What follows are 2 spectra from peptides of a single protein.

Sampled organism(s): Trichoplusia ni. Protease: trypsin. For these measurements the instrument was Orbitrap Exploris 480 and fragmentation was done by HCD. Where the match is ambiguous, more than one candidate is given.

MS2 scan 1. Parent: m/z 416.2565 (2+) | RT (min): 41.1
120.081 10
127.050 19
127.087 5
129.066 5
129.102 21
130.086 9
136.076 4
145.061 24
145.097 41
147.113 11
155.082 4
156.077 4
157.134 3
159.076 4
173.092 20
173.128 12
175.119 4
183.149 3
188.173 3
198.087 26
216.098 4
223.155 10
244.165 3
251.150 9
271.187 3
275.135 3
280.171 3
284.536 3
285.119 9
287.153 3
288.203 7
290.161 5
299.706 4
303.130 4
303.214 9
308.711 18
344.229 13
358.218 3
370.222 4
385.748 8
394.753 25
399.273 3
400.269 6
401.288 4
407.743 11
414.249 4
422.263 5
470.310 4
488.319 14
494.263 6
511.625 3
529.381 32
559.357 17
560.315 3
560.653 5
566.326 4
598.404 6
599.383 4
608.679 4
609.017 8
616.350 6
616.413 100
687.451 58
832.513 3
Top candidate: [+43.0058]-TASILRK (confidence 85%); alternatively anything else (confidence 15%)
Peak identities: {"y1-H2O": 129.102, "y1-NH3": 130.086, "b1": 145.061, "y1": 147.113, "AS internal": 159.076, "b2-H2O": 198.087, "b2": 216.098, "a3": 275.135, "b3-H2O": 285.119, "y5-H2O^2+": 299.706, "b3": 303.130, "y2": 303.214, "y5^2+": 308.711, "y6^2+": 344.229, "y3-NH3": 399.273, "p-NH3^2+": 407.743, "SILR internal": 470.310, "y4": 529.381, "y5-H2O": 598.404, "y5-NH3": 599.383, "y5": 616.413, "y6": 687.451}

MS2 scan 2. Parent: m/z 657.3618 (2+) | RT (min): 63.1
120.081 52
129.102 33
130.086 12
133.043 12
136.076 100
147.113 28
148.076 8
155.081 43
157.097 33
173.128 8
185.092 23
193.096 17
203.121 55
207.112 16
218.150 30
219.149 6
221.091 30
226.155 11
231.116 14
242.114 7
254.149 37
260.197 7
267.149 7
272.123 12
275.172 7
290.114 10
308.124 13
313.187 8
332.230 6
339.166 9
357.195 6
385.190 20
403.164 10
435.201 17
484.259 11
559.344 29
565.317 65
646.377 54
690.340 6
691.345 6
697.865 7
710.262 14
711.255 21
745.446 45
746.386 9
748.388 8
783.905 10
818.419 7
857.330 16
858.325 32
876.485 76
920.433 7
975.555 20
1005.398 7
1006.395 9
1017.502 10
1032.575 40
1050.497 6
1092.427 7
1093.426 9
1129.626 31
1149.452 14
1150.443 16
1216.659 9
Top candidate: PSPGVMVSPTTLK (confidence 99%)
Peak identities: {"y1-H2O": 129.102, "y1-NH3": 130.086, "y1": 147.113, "a2": 157.097, "b2": 185.092, "SPG internal": 242.114, "a3": 254.149, "y2": 260.197, "b4": 339.166, "PGVM internal": 385.190, "PGVMV internal": 484.259, "y5": 559.344, "y11^2+": 565.317, "y6": 646.377, "y7": 745.446, "y8": 876.485, "y9": 975.555, "y10": 1032.575, "y11": 1129.626, "y12": 1216.659}

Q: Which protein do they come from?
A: RE1-silencing transcription factor-like isoform X4 (LOC113493546, A0A7E5VGK3).

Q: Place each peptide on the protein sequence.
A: TASILRK (601-607), PSPGVMVSPTTLK (911-923).

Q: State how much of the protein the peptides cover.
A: The peptides cover 20 of the 1033 residues, i.e. 2%.